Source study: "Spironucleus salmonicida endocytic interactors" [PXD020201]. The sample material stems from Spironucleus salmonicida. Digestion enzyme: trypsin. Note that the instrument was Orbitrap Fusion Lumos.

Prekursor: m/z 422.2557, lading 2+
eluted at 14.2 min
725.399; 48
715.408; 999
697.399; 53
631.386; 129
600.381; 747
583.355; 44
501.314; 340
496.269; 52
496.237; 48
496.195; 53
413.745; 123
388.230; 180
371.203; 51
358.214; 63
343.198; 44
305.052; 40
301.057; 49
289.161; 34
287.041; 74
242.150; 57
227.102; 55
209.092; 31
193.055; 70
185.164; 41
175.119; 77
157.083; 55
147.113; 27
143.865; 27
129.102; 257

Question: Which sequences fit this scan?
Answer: KDVIVNR - confident

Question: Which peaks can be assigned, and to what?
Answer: 715.408 y6, 600.381 y5, 501.314 y4, 388.230 y3, 413.745 parent-NH3^2, 175.119 y1, 227.102 b2-NH3, 697.399 y6-H2O, 371.203 y3-NH3, 343.198 b3, 583.355 y5-NH3, 289.161 y2

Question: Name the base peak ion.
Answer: The signal at m/z 715.408 is annotated y6: the last 6 residues (DVIVNR), charge 1+.

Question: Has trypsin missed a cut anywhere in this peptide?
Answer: Yes, 1: after K1.

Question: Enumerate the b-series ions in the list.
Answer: b3.